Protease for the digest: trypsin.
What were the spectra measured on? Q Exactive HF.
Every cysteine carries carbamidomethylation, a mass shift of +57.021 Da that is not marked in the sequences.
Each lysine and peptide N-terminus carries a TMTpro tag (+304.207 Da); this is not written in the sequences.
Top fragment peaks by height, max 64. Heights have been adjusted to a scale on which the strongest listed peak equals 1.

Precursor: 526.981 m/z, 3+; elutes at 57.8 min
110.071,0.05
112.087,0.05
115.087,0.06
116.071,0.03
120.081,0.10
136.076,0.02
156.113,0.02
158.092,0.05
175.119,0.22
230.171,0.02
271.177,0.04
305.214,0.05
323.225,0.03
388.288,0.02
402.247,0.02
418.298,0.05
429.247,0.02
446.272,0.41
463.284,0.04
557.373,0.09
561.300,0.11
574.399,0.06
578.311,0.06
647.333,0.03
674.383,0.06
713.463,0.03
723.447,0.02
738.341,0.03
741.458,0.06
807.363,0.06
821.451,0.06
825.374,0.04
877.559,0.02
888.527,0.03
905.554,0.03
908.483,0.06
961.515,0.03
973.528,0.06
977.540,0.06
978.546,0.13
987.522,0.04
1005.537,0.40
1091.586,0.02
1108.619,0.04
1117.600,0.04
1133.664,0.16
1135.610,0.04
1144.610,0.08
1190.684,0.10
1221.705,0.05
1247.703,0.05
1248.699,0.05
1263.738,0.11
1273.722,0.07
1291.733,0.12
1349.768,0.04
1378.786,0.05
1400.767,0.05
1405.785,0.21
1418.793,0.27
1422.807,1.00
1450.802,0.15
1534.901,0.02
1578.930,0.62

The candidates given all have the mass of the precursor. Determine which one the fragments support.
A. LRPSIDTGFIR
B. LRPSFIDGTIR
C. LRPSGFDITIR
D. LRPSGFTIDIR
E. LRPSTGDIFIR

Final answer: B, LRPSFIDGTIR. The number of matched b and y ions is 7 for A, 13 for B, 8 for C, 7 for D and 7 for E.

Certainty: 0.99
What each peak is: imm(R-NH3) at 112.087, imm(F) at 120.081, y1-NH3 at 158.092, y1 at 175.119, y2-NH3 at 271.177, intact tag at 305.214, b1 at 418.298, y4-NH3 at 429.247, y4 at 446.272, b2-NH3 at 557.373, y5 at 561.300, b2 at 574.399, y6 at 674.383, b4-NH3 at 741.458, y7 at 821.451, a5 at 877.559, b5-NH3 at 888.527, b5 at 905.554, y8 at 908.483, y9-H2O at 987.522, y9 at 1005.537, b7 at 1133.664, y10-NH3 at 1144.610, b8 at 1190.684, a9 at 1263.738, b9-H2O at 1273.722, b9 at 1291.733, prec at 1578.930